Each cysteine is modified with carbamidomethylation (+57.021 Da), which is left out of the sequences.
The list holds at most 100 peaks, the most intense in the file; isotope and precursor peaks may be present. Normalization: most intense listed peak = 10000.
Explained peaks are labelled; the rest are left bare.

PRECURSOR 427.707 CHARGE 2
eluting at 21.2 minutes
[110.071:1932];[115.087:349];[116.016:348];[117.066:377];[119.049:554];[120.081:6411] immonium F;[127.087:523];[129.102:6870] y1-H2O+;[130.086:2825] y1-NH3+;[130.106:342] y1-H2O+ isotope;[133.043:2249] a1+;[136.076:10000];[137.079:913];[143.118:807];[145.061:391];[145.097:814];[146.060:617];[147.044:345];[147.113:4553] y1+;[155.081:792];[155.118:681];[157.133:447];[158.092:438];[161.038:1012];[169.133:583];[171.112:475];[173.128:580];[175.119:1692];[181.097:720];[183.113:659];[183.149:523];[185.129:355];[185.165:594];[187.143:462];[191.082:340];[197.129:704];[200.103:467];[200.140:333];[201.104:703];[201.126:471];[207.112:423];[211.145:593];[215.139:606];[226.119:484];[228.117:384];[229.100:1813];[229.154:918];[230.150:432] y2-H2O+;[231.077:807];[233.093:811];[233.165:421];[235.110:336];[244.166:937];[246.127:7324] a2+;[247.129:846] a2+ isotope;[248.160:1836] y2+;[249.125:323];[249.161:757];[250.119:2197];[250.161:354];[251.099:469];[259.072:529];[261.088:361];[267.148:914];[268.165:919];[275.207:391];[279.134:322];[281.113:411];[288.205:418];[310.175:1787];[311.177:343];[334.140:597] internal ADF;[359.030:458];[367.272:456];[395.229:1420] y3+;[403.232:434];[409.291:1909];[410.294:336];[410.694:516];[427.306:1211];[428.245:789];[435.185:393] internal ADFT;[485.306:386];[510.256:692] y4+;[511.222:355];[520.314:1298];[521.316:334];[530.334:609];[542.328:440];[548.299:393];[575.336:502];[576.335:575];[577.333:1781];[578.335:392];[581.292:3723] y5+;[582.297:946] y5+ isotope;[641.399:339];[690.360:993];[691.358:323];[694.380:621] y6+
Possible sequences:
- CIADFTK (confident)
Modified residues: only the fixed ones | Formula: C37H59N9O12S | Calculated mass: 853.4004 Da | Intensity explained: 39% | Cleavages seen: 6 of 6 | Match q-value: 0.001 | Neutral mass: 853.399 Da | Residues the ladder does not order: none

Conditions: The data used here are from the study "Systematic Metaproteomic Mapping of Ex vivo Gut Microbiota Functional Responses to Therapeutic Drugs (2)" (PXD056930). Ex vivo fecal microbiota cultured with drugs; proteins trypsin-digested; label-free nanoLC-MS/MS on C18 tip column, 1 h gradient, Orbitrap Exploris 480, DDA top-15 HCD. Sample details: organism: human gut metagenome; material: feces (ex vivo cultured gut microbiota). Cleavage enzyme: trypsin. Fragmentation was carried out by HCD, with Orbitrap Exploris 480 as the instrument.